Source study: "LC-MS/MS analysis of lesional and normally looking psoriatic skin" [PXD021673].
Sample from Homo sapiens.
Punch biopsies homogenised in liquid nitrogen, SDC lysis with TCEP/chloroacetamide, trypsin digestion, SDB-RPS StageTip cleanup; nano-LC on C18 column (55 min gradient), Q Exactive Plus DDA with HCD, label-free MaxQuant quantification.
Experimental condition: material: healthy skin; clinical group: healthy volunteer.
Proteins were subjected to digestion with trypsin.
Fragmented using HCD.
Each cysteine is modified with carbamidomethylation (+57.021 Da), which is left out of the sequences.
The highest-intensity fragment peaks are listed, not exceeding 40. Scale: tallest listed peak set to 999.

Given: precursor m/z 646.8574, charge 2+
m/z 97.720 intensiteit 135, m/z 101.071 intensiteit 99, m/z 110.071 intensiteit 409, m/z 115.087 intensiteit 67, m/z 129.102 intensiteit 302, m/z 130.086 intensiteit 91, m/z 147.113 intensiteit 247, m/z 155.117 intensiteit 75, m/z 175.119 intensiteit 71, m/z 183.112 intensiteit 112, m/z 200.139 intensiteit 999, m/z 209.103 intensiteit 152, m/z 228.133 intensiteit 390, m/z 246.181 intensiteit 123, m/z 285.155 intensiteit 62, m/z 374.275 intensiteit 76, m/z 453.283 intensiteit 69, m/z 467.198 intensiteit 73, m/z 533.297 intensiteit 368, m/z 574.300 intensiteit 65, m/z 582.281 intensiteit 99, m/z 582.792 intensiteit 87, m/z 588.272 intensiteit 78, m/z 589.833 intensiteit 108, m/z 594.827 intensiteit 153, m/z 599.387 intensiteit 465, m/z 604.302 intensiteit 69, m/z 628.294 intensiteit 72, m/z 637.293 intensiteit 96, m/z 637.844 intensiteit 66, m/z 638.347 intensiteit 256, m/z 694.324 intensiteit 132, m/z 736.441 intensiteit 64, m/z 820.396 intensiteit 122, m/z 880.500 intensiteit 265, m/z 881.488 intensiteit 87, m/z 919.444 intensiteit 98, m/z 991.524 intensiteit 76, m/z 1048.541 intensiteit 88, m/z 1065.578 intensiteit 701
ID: NIGQGSHPQKVK
Est. probability: 99%
Modified residues: none
Formula: C55H93N19O17
Theoretical neutral mass: 1291.6997 Da
Share of listed intensity explained: 77%
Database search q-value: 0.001
Measured neutral mass: 1291.700 Da
Peptide ends: one end was not made by the enzyme
Order not shown by the fragments: G5-S6, P8-Q9
Assignments: imm. Q = 101.071 | imm. H = 110.071 | y1-H2O = 129.102 | y1-NH3 = 130.086 | y1 = 147.113 | a2 = 200.139 | b2 = 228.133 | y2 = 246.181 | b3 = 285.155 | y3 = 374.275 | int PQKV = 453.283 | y10 2+ = 533.297 | y11 2+ = 589.833 | y5 = 599.387 | parent-H2O 2+ = 637.844 | parent-NH3 2+ = 638.347 | b7 = 694.324 | y6 = 736.441 | y8 = 880.500 | b9 = 919.444 | y9-NH3 = 991.524 | y10-NH3 = 1048.541 | y10 = 1065.578